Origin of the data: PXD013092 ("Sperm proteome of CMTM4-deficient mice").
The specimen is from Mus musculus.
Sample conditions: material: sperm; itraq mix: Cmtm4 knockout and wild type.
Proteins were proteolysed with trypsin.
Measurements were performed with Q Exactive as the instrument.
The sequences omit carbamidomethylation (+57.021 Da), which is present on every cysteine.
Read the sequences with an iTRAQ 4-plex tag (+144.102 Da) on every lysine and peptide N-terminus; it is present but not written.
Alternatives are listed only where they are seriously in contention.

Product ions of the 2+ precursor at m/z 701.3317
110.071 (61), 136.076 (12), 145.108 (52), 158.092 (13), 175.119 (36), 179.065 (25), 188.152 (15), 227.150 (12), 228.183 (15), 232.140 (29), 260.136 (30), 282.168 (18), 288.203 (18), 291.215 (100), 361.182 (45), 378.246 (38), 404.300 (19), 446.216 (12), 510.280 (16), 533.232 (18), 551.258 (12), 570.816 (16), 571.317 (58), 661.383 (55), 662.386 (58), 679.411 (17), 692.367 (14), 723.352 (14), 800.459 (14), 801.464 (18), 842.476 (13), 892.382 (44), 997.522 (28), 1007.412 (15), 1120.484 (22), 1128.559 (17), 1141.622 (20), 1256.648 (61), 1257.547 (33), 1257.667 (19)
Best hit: HIDMVEGDEGR
Estimated confidence: confident
Mods: only the fixed ones
Monoisotopic mass: 1400.6476 Da
Intensity explained: 33%
From protein: Hexokinase-2 (Hk2, O08528)
Taxon: Mus musculus
Neutral mass: 1400.649 Da
Annotated peaks: 175.119 (y1 +R), 232.140 (y2 +G), 361.182 (y3 +E), 533.232 (y5 +GD), 892.382 (y8 +MVE), 1007.412 (y9 +D), 1120.484 (y10 +I), 282.168 (b1 +H), 510.280 (b3 +ID), 158.092 (y1-NH3), 110.071 (imm H), 145.108 (tag ion)